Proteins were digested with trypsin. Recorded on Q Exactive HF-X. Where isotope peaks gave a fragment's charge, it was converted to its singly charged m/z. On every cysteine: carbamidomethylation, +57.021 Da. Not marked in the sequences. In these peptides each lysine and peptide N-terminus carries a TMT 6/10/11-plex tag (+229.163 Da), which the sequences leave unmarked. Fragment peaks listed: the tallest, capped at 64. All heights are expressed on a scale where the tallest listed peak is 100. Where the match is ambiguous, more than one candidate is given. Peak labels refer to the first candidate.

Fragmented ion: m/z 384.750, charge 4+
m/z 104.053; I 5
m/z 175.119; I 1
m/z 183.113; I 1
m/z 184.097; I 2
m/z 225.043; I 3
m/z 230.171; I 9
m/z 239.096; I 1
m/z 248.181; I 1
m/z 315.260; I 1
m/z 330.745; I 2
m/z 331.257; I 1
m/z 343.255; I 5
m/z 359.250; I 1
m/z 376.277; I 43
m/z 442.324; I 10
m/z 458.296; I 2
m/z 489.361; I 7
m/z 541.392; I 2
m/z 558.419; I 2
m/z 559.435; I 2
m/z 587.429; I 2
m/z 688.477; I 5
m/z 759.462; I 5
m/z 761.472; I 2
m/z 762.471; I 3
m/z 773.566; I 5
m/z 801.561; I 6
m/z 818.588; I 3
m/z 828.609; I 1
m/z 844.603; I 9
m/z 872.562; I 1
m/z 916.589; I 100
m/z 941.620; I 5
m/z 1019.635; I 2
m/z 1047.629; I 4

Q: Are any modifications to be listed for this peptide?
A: None.

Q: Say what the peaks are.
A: imm(M) = 104.05 | intact tag = 230.17 | y1-NH3+ = 359.25 | y1+ = 376.28 | y2+ = 489.36 | a1+ = 559.44 | b1+ = 587.43 | b2+ = 688.48 | a3+ = 773.57 | b3+ = 801.56 | b4+ = 916.59 | a5+ = 1019.64 | b5+ = 1047.63

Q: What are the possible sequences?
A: KTLDMIK
Posterior probability: 99%

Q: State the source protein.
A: Putative endoplasmin-like protein (HSP90B2P, Q58FF3), residues 124 to 130; it is shared, with other genes numbering 1.

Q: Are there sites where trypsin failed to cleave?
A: 1: after K1.

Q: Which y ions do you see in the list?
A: y1 and y2.

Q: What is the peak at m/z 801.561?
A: The ion b3+ gives the peak at m/z 801.561; it corresponds to the first 3 residues (KTL), charge 1+.